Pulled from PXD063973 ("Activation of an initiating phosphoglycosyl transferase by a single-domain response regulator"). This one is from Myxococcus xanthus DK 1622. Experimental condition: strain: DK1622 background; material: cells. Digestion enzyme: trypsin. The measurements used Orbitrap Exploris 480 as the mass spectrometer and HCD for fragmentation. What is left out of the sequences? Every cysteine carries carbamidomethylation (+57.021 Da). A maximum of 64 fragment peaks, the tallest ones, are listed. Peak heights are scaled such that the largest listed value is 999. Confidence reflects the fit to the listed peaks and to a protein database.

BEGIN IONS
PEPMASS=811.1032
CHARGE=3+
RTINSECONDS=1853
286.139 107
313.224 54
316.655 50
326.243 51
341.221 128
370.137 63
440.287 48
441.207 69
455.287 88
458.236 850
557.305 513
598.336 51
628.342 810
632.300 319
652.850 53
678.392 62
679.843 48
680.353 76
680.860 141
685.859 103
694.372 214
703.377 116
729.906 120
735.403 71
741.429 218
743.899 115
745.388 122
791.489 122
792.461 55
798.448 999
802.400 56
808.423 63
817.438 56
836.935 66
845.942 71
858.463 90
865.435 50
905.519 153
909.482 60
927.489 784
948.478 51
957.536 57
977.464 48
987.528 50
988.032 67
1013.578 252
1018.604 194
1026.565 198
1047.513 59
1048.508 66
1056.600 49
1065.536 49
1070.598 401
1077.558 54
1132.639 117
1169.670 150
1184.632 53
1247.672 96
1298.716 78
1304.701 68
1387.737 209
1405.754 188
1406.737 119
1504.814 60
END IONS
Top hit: GLAVVTHINLNDGTVEGLAVPDAR
ID confidence: firm
Other contenders: n/a
Modified residues: none; Formula: C105H175N31O35; Share of listed intensity explained: 70%; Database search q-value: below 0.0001; Precursor neutral mass: 2430.288 Da
Peak assignments:
| m/z | ion |
|---|---|
| 798.448 | y8 |
| 458.236 | y4 |
| 628.342 | y6 |
| 927.489 | y9 |
| 557.305 | y5 |
| 741.429 | y7 |
| 694.372 | b14-H2O^2 |
| 1387.737 | b14-H2O |
| 1026.565 | y10 |
| 1018.604 | b10 |
| 1405.754 | b14 |
| 905.519 | b9 |
| 341.221 | b4 |
| 791.489 | b8 |
| 1132.639 | b11 |
| 703.377 | b14^2 |
| 743.899 | b15-H2O^2 |
| 286.139 | internal VEG |
| 1247.672 | b12 |
| 845.942 | b17^2 |
| 441.207 | y4-NH3 |
| 1304.701 | b13 |
| 988.032 | b20^2 13C |
| 836.935 | b17-H2O^2 |
| 808.423 | b16-H2O^2 |
| 678.392 | b7 |
| 1504.814 | b15 |
| 909.482 | y9-H2O |
| 817.438 | b16^2 |
| 313.224 | a4 |
| 1184.632 | y12 |
| 652.850 | b13^2 |
| 987.528 | b20^2 |
| 440.287 | b5 |